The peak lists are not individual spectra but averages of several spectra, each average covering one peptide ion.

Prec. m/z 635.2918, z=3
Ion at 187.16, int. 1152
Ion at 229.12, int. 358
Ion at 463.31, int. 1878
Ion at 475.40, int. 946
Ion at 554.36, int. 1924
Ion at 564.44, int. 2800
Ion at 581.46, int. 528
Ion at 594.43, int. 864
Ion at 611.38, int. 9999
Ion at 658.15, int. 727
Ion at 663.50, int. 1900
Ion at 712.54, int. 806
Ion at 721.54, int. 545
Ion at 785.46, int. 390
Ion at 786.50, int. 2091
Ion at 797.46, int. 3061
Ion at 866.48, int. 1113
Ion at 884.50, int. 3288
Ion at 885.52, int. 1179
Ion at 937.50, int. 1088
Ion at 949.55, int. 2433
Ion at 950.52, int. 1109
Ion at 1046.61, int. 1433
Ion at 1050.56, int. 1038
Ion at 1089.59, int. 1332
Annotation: 554.36 y(4) | 611.38 y(5) +G | 797.46 y(6) +W | 884.50 y(7) +S | 721.54 y(12)²⁺ | 463.31 b(4) | 786.50 b(7) +PPE | 949.55 b(8) +Y | 475.40 b(8)²⁺ | 594.43 y(5)-NH3 | 866.48 y(7)-H2O | 937.50 y(8)-H2O | 712.54 y(12)-H2O²⁺ | 1089.59 b(10)-H2O | 885.52 y(7) 13C | 950.52 b(8) 13C
Likeliest peptide: DPLHPPEYASWGTYDR, 90%
Modifications: none
Elemental formula: C87H118N22O27
Calculated monoisotopic mass: 1902.8537 Da
Intensity explained: 77%
Order taken from the database: D1-H4, P5-E7, T13-R16

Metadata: Origin (species): Zea mays. Fragmentation method: HCD. The fragment scans are low resolution (about ±0.5 m/z).